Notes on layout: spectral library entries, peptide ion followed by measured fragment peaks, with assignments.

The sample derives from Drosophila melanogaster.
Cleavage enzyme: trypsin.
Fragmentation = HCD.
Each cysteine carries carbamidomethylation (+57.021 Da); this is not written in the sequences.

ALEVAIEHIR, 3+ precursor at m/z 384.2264
- 837.498 8 "y7"
- 738.429 64 "y6"
- 721.405 4 "y6-NH3"
- 685.396 3
- 674.041 5
- 673.977 5
- 667.392 35 "y5"
- 656.288 3
- 652.393 6
- 621.340 4
- 554.308 59 "y4"
- 536.294 4 "y4-H2O"
- 515.332 8
- 485.287 3
- 474.770 6 "y8-H2O++"
- 470.208 3
- 458.274 8
- 425.264 27 "y3"
- 419.251 4 "y7++"
- 380.195 4 "IEH internal"
- 371.242 4
- 369.718 6 "y6++"
- 367.236 3
- 345.225 3
- 334.200 3 "y5++"
- 322.188 3
- 314.172 4 "b3"
- 303.416 3
- 303.395 29
- 300.156 6 "EVA internal"
- 288.204 11 "y2"
- 282.146 6 "EVA-H2O internal"
- 277.657 4 "y4++"
- 267.110 3 "EH internal"
- 251.151 7 "HI internal"
- 249.099 3 "EH-H2O internal"
- 246.156 4
- 243.147 4
- 243.135 10 "LE internal"
- 232.142 3
- 229.119 10 "EV internal"
- 223.156 4 "HI-CO internal"
- 215.140 13 "LE-CO internal"
- 211.109 4 "EV-H2O internal"
- 202.108 17
- 201.124 46 "EV-CO internal"
- 195.088 3
- 185.130 22 "b2"
- 183.114 19
- 175.120 23 "y1"
- 171.113 7 "VA internal"
- 158.093 3 "y1-NH3"
- 157.142 4
- 157.134 100 "a2"
- 156.103 5
- 147.114 9
- 143.118 7 "VA-CO internal"
- 136.076 29
- 130.066 3
- 129.103 15
- 123.118 5
- 120.082 27
- 110.072 15 "H immonium"
- 102.056 7 "E immonium"
Conf.: 99%

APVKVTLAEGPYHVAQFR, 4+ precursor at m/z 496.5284
- 1074.552 22 "y9"
- 1017.528 16 "y8"
- 920.477 24 "y7"
- 794.422 9 "y14++"
- 779.367 27
- 757.413 62 "y6"
- 709.463 16 "b7"
- 676.141 13
- 664.345 8
- 649.357 9
- 647.357 9
- 637.817 28 "y11++"
- 620.354 75 "y5"
- 602.302 20 "y10++"
- 596.382 29 "b6"
- 593.294 28 "y10-H2O++"
- 578.369 12 "b6-H2O"
- 554.278 11
- 537.779 46 "y9++"
- 521.285 95 "y4"
- 516.333 16
- 515.334 13
- 509.269 12 "y8++"
- 488.337 9
- 476.264 22
- 450.249 12 "y3"
- 424.293 9 "PVKV internal"
- 420.230 10
- 417.264 13
- 379.210 36 "y6++"
- 325.225 14 "PVK internal"
- 322.189 13 "y2"
- 307.144 9
- 305.720 20
- 303.413 13
- 303.392 40
- 271.178 24
- 233.167 12
- 233.130 14
- 228.172 16 "VK internal"
- 227.178 9
- 213.161 9
- 209.141 9
- 201.088 11 "AE internal"
- 197.130 13 "PV internal"
- 187.145 16
- 185.166 22
- 183.150 10
- 175.120 38 "y1"
- 173.093 16 "AE-CO internal"
- 169.134 35 "PV-CO internal"
- 169.098 22 "b2"
- 157.134 10
- 155.082 14 "GP internal"
- 147.114 15
- 143.119 9
- 141.103 28 "a2"
- 136.076 36 "Y immonium"
- 129.103 100
- 127.087 10 "GP-CO internal"
- 120.082 43 "F immonium"
- 110.072 56 "H immonium"
- 102.056 15 "E immonium"
- 101.072 14 "Q immonium"
Conf.: 99%